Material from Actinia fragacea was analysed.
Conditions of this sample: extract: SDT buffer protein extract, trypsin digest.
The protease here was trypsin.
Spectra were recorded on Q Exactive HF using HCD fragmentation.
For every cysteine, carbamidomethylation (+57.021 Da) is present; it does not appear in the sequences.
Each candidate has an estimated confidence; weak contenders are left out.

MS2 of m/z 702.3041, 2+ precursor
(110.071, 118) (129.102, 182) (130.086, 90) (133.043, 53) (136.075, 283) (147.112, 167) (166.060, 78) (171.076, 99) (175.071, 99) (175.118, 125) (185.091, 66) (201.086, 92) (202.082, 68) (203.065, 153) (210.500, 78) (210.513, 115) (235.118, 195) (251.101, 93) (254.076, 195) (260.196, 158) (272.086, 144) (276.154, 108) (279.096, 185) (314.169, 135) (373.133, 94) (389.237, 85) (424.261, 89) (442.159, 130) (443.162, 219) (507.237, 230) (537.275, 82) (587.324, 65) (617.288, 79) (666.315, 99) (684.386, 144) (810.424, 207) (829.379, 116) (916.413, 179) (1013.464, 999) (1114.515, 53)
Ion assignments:
* 136.075 = imm(Y)
* 175.071 = a2
* 175.118 = y1
* 185.091 = PS internal
* 203.065 = b2
* 251.101 = SY internal
* 272.086 = b3-H2O
* 373.133 = b4-H2O
* 507.237 = y8++
* 537.275 = y4
* 666.315 = y5
* 829.379 = y6
* 916.413 = y7
* 1013.464 = y8
* 1114.515 = y9
Peptide: DSSTPSYEFQSR
Confidence: 0.99
Mods: none
Chemical formula: C59H86N16O24
Theoretical neutral mass: 1402.6001 Da
Error: -4.6 ppm
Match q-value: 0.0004
Neutral mass: 1402.594 Da